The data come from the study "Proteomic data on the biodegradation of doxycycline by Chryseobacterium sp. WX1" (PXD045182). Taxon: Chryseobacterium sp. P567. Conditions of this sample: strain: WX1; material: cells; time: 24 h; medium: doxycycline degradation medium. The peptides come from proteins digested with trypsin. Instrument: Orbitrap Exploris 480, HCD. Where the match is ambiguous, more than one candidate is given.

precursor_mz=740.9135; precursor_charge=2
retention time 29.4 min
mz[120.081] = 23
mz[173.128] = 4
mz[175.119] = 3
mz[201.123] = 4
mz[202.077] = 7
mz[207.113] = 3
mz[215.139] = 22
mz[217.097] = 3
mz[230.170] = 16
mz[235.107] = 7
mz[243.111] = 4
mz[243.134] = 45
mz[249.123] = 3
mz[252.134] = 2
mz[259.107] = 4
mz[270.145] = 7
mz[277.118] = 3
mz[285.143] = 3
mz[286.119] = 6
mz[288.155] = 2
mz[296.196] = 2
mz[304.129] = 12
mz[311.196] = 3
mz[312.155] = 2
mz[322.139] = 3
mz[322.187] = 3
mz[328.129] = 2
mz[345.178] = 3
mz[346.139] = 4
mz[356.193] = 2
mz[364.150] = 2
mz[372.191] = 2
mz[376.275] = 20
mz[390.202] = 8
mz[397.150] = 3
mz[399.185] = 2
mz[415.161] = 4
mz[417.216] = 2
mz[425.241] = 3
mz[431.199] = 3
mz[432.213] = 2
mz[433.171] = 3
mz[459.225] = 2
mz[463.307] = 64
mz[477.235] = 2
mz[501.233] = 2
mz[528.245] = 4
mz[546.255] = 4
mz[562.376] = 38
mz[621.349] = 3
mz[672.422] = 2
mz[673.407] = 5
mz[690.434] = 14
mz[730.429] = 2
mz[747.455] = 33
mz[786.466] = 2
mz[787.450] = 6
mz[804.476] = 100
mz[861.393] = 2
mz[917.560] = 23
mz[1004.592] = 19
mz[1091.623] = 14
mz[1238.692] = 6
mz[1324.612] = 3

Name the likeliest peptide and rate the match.
LEFSSLGGQVSK(tmt)
Match confidence: high, 99%

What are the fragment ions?
376.275 y1 +K(tmt), 463.307 y2 +S, 562.376 y3 +V, 690.434 y4 +Q, 747.455 y5 +G, 804.476 y6 +G, 917.560 y7 +L, 1004.592 y8 +S, 1091.623 y9 +S, 1238.692 y10 +F, 243.134 b2 +LE, 390.202 b3 +F, 477.235 b4 +S, 672.422 y4-H2O, 673.407 y4-NH3, 730.429 y5-NH3, 786.466 y6-H2O, 787.450 y6-NH3, 372.191 b3-H2O, 459.225 b4-H2O, 546.255 b5-H2O, 215.139 a2, 173.128 int(SL-CO), 201.123 int(SL), 207.113 int(FS-CO), 217.097 int(FS-H2O), 235.107 int(FS), 243.111 int(GGQ), 249.123 int(EF-CO), 259.107 int(EF-H2O), 270.145 int(SSL-H2O), 277.118 int(EF), 288.155 int(SSL), 304.129 int(FSS-H2O), 322.139 int(FSS), 345.178 int(SSLG), 346.139 int(EFS-H2O), 356.193 int(LGGQ), 364.150 int(EFS), 120.081 immonium F, 230.170 intact tag

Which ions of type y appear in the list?
y1, y2, y3, y4, y5, y6, y7, y8, y9 and y10.